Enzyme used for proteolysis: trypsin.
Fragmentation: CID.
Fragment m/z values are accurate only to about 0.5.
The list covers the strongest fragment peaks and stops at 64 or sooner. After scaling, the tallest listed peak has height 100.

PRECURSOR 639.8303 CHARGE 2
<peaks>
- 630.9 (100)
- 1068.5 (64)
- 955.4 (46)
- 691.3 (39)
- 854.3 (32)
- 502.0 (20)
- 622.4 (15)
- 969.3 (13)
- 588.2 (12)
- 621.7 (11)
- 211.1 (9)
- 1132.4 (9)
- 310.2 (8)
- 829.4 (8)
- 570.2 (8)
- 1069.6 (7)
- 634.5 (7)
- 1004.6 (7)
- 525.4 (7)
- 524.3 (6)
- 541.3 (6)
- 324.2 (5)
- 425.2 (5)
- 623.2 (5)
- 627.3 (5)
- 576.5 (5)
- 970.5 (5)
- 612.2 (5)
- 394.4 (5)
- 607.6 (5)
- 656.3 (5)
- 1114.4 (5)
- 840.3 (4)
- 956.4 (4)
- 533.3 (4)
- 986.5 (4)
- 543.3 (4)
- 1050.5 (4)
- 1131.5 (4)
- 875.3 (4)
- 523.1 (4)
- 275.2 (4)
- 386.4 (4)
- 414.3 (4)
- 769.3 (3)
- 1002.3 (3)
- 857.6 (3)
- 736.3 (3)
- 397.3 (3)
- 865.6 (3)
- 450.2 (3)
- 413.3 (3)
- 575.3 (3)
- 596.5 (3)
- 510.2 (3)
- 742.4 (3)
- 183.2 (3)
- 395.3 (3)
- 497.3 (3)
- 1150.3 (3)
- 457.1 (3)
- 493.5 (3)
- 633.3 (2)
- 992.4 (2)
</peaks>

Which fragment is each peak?
y2 = 275.2, y4 = 533.3, y6 = 691.3, y7 = 854.3, y8 = 955.4, y9 = 1068.5, b2 = 211.1, b3 = 324.2, b4 = 425.2, b5 = 588.2, b10 = 1132.4, y9-18 = 1050.5, b6-18 = 627.3, b9-18 = 986.5, a2 = 183.2, a4 = 397.3, precursor-18^2 = 630.9, y8 isotope = 956.4, y9 isotope = 1069.6

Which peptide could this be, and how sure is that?
#1 PILTYGTEEQK | almost certain

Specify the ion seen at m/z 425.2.
The ion b4 accounts for m/z 425.2: the first 4 residues (PILT), charge 1+.

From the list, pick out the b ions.
b2, b3, b4, b5 and b10.